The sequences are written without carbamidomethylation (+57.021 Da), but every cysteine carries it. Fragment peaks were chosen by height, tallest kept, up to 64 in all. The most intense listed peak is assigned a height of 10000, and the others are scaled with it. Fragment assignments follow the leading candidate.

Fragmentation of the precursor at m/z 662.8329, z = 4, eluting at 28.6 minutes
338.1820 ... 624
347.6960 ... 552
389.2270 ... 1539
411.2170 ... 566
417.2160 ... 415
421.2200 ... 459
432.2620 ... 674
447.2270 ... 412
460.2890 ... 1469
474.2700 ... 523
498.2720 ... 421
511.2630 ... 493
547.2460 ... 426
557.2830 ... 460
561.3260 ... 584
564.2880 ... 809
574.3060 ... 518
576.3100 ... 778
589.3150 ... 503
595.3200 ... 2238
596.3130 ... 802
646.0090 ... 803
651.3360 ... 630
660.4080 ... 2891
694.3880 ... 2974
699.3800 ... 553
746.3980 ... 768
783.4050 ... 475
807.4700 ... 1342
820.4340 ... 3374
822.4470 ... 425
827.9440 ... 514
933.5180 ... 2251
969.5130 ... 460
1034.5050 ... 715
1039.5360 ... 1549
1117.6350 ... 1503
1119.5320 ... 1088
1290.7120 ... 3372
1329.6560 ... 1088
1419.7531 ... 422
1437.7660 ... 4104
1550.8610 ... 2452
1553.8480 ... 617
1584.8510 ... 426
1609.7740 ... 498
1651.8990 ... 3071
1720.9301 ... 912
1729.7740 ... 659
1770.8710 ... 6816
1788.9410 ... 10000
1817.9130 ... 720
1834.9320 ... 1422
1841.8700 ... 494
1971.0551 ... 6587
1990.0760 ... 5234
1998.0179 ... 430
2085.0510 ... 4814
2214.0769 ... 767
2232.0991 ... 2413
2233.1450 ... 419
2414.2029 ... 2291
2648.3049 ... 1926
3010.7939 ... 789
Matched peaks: [(347.6960, "y(5)^2"), (417.2160, "b(4)"), (432.2620, "y(3)"), (564.2880, "b(5)"), (574.3060, "y(14)^3"), (595.3200, "y(4)"), (694.3880, "y(5)"), (746.3980, "y(12)^2"), (807.4700, "y(6)"), (1034.5050, "y(17)-17^2"), (1720.9301, "y(14)"), (1817.9130, "y(15)-17"), (1834.9320, "y(15)"), (1841.8700, "b(16)"), (1998.0179, "y(16)"), (2085.0510, "y(17)"), (2214.0769, "y(18)-18"), (2232.0991, "y(18)"), (2414.2029, "y(20)"), (2648.3049, "prec")]
Leading candidate: AYS[Dehydrated]LFSYNTQGRDNELLVYKER, 70%; alternatively AYSLFS[Dehydrated]YNTQGRDNELLVYKER, 15%
The peaks do not settle the modification site.
Measured neutral mass: 2647.302 Da

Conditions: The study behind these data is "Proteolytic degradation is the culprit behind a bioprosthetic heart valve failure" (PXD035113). Organism of origin: Homo sapiens. Enzyme used for proteolysis: trypsin. Acquisition instrument: maXis.